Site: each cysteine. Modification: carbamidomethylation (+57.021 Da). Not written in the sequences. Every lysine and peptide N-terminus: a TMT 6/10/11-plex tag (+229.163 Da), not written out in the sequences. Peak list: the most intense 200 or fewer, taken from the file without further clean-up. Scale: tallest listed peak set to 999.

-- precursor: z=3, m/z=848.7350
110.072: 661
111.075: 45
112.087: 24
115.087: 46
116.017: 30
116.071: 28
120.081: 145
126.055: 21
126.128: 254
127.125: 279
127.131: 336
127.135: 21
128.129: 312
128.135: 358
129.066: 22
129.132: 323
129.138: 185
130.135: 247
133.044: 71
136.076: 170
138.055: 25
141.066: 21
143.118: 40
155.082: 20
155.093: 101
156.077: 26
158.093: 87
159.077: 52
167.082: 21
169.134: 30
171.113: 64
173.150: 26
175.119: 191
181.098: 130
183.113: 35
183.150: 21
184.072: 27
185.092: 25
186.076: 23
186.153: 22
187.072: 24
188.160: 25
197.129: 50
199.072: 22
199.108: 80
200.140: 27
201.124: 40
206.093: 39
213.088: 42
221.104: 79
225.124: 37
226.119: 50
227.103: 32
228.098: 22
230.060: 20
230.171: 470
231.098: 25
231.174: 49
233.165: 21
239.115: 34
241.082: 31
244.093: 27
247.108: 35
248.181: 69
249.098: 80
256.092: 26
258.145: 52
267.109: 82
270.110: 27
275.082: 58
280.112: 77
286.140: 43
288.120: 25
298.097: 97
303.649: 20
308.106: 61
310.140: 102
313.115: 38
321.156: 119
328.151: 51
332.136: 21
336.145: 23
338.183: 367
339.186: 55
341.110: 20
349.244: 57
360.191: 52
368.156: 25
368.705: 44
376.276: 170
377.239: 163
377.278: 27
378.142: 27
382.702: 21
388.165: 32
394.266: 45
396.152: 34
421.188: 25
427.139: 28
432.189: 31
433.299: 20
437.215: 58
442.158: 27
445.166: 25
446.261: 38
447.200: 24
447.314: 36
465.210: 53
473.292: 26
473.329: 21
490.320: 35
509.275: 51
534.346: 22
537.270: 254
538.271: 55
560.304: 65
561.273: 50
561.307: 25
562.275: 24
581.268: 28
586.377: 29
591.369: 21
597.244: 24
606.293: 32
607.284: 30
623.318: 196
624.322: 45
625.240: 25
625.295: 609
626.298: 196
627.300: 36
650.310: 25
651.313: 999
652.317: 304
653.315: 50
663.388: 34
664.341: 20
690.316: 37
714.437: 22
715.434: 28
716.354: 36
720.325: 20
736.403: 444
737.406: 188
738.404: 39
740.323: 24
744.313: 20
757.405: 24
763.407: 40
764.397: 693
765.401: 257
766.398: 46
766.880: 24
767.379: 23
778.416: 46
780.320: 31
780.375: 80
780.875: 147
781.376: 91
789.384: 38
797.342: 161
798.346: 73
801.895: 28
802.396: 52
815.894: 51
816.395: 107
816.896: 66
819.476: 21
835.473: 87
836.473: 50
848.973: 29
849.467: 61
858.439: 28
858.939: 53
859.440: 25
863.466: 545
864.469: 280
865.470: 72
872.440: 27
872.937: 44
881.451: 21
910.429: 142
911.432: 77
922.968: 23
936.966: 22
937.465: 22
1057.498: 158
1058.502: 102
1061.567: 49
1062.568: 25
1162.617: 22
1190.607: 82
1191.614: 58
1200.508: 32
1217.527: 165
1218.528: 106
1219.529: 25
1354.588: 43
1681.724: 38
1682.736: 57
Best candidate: FCNIVPTEHCFLGN(deam)GTEYR 99%
PTMs: deamidation on N14; Precursor mass error: +2.2 ppm; Bonds covered: 15 of 18; Organism: Mus musculus; Order not shown by the fragments: P6-T7, G15-E17
Peak assignments:
ion	m/z
y1	175.12
y2	338.18
y5	625.30
y6	740.32
y7	797.34
y8	910.43
y9	1057.50
y10	1217.53
y11	1354.59
y14	1681.72
b1	377.24
b2	537.27
b3	651.31
b4	764.40
b5	863.47
b7	1061.57
b8	1190.61
b9++	664.34
y1-NH3	158.09
y2-NH3	321.16
y5-H2O	607.28
y7-NH3	780.32
y8-NH3++	447.20
y10-NH3	1200.51
a1	349.24
a2	509.28
a3	623.32
a4	736.40
a5	835.47
a8	1162.62
internal GT-H2O	141.07
internal LG-CO	143.12
internal GT	159.08
internal VP-CO	169.13
internal LG	171.11
internal PT-H2O	181.10
internal VP	197.13
internal PT	199.11
internal TE-H2O	213.09
internal TE	231.10
internal EH-CO	239.12
internal EH-H2O	249.10
internal EH	267.11
internal GTE-H2O	270.11
internal CN	275.08
internal CF-CO	280.11
internal LGN(deam)	286.14
internal GTE	288.12
internal HC	298.10
internal CF	308.11
internal PTE-H2O	310.14
internal PTE	328.15
internal TEH	368.16
internal CNI	388.17
internal CFL	421.19
internal EHC	427.14
internal HCF	445.17
internal PTEH	465.21
internal PTEHC	625.24
imm. H	110.07
imm. R-NH3	112.09
imm. F	120.08
imm. C(cam)	133.04
imm. Y	136.08
intact tag	230.17
reporter ion	126.13
reporter ion	127.13
reporter ion	127.13
reporter ion	127.14
reporter ion	128.13
reporter ion	128.14
reporter ion	129.13
reporter ion	129.14
reporter ion	130.14
imm. H 13C	111.08
intact tag 13C	231.17
y2 13C	339.19
b2 13C	538.27
a3 13C	624.32
y5 13C	626.30
y5 13C2	627.30
b3 13C	652.32
b3 13C2	653.32
a4 13C	737.41
a4 13C2	738.40
b4 13C	765.40
b4 13C2	766.40
y7 13C	798.35
a5 13C	836.47
b5 13C	864.47
b5 13C2	865.47
y8 13C	911.43
y9 13C	1058.50
b7 13C	1062.57
b8 13C	1191.61
y10 13C	1218.53
y10 13C2	1219.53
y14 13C	1682.74

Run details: Taxon: Mus musculus. Recorded for this sample: strain: C57BL/6J; material: pancreatic islets.